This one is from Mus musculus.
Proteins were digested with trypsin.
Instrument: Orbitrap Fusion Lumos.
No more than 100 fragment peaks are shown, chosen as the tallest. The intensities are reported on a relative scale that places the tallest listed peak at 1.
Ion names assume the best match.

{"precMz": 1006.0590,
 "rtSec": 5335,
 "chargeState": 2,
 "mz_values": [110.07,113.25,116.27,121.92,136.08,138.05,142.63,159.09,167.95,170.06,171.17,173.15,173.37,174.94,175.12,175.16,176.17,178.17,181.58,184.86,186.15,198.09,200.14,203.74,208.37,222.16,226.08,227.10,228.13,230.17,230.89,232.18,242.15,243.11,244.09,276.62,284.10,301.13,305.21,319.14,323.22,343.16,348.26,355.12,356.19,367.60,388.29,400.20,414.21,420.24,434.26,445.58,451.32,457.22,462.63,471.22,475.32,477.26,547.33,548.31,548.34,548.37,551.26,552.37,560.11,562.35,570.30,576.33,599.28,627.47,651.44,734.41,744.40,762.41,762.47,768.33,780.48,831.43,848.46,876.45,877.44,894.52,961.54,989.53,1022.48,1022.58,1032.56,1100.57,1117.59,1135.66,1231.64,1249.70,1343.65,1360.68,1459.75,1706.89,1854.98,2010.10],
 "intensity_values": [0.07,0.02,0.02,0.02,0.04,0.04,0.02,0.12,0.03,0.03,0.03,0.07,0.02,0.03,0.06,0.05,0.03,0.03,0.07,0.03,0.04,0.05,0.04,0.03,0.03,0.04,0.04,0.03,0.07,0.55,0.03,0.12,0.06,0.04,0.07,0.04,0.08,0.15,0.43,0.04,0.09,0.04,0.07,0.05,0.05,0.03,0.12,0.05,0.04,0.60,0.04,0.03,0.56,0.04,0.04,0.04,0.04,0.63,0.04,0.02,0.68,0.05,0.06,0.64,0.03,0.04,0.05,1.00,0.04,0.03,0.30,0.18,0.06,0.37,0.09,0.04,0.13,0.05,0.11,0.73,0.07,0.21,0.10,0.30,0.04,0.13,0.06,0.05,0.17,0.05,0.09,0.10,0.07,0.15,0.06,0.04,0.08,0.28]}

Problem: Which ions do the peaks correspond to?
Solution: 451.32 = y1; 552.37 = y2; 651.44 = y3; 780.48 = y4; 894.52 = y5; 1022.58 = y6; 1135.66 = y7; 1249.70 = y8; 420.24 = b1; 477.26 = b2; 576.33 = b3; 762.41 = b4; 876.45 = b5; 989.53 = b6; 1117.59 = b7; 1231.64 = b8; 1360.68 = b9; 1459.75 = b10; 762.47 = y4-H2O; 744.40 = b4-H2O; 1100.57 = b7-NH3; 1343.65 = b9-NH3; 548.34 = a3; 734.41 = a4; 848.46 = a5; 961.54 = a6; 200.14 = internal NL-CO; 226.08 = internal NE-H2O; 228.13 = internal NL; 242.15 = internal LQ; 243.11 = internal QN; 244.09 = internal NE; 301.13 = internal WN; 343.16 = internal NEV; 356.19 = internal NLQ; 400.20 = internal VWN; 414.21 = internal WNL; 457.22 = internal GVWN; 471.22 = internal QNEV; 159.09 = imm W; 305.21 = tag ion

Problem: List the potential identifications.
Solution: {"[+304.2071]-DGVWNLQNEVTK[+304.2071]": "firm"}